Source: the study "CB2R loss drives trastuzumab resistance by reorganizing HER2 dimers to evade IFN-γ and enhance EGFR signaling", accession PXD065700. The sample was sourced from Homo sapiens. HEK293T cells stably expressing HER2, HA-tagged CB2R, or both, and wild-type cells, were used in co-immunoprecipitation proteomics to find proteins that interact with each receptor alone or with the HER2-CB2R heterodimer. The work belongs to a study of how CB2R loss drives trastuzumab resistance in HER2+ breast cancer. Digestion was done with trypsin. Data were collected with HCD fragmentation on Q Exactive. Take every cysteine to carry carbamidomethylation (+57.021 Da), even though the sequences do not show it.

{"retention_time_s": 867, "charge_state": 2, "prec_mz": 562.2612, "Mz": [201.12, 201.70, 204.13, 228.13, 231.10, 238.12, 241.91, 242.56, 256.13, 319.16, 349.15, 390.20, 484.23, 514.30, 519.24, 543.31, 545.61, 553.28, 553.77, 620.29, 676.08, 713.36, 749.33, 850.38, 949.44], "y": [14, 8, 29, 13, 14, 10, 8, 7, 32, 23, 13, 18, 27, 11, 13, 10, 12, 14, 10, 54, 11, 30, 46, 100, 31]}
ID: SSVTETEADGK
How sure: 99%
Other possibilities: nothing close
Mods: none; Monoisotopic mass: 1122.5041 Da; Precursor mass error: +3.4 ppm; Bond coverage: 8 of 10; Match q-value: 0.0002; Protein: Cannabinoid receptor 2 (CNR2, P34972); Protein positions: 335-345; Taxon: Homo sapiens; Observed mass: 1122.508 Da; Residues whose order the peaks leave open: G10-K11
Interpreted peaks:
204.13	y2
319.16	y3
390.20	y4
519.24	y5
620.29	y6
749.33	y7
850.38	y8
949.44	y9
256.13	b3-H2O
201.12	internal VT
231.10	internal TE